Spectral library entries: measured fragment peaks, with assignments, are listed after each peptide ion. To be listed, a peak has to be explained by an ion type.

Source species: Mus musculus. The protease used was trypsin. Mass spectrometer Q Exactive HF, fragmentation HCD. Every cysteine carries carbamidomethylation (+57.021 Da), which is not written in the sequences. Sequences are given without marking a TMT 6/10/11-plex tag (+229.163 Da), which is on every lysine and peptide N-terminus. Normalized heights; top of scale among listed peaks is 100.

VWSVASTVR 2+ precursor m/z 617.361
```text
230.170;100 [intact tag]
175.119;38 [y1]
329.238;30 [b1]
301.243;29 [a1]
602.349;23 [b3]
701.418;15 [b4]
159.092;15 [W immonium]
905.480;15 [y8]
772.455;13 [b5]
158.092;11 [y1-NH3]
719.404;10 [y7]
515.318;9 [b2]
257.161;7 [y2-NH3]
355.176;7 [int(WSV-H2O)]
584.339;6 [b3-H2O]
173.128;6 [int(TV-CO)]
841.478;6 [b6-H2O]
274.187;5 [y2]
274.118;5 [int(WS)]
859.486;5 [b6]
201.123;4 [int(TV)]
683.407;4 [b4-H2O]
942.523;4 [b7-H2O]
373.187;3 [int(WSV)]
533.303;3 [y5]
```
Estimated confidence: high

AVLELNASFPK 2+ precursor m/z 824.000
```text
230.170;100 [intact tag]
473.328;90 [y2]
301.207;59 [b1]
400.275;56 [b2]
642.403;53 [b4]
513.360;36 [b3]
376.275;30 [y1]
372.280;24 [a2]
273.212;21 [a1]
869.530;20 [b6]
755.487;14 [b5]
614.408;10 [a4]
1027.599;5 [b8]
707.428;5 [y4]
120.081;5 [F immonium]
243.134;5 [int(LE)]
620.396;5 [y3]
1009.587;4 [b8-H2O]
```
Estimated confidence: high